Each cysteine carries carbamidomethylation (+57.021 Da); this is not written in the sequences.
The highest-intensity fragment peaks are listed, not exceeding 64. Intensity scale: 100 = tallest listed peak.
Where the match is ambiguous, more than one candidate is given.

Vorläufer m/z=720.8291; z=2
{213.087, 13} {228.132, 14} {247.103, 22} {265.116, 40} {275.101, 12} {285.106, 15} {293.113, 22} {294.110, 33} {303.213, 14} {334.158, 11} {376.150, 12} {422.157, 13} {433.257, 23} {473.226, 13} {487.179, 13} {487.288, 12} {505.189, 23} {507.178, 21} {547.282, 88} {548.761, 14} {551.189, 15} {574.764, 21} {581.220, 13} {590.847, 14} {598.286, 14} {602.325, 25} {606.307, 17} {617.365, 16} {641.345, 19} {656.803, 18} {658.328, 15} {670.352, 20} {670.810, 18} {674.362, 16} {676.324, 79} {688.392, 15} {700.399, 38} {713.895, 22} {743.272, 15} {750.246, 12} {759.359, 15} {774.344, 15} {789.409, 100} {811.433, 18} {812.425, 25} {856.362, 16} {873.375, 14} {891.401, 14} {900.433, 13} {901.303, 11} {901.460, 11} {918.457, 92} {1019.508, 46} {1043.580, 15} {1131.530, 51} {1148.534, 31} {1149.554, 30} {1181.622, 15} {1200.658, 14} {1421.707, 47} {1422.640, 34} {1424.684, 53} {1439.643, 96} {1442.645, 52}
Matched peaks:
mz,ion
265.116,a2
275.101,b2-H2O
293.113,b2
303.213,y2
422.157,b3
473.226,internal ETEL
505.189,b4-H2O
547.282,y4
574.764,y9²⁺
676.324,y5
789.409,y6
900.433,y7-H2O
918.457,y7
1019.508,y8
1131.530,y9-NH3
1148.534,y9
Peptide call: EYETELEDERK [99%]
Mass error: +1.4 ppm | From protein: Myosin-11 (Myh11, O08638) | Neutral mass: 1439.644 Da

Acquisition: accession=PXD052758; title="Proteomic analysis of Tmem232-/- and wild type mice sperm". organism=Mus musculus. Experimental condition: material: sperm from caudal epididymis; time: 8 weeks old; multiplexed genotypes: Tmem232 knockout and wild type. The sample was digested using trypsin. These spectra were measured on timsTOF Pro. Fragment peaks have been charge-reduced to 1+ wherever their charge could be determined.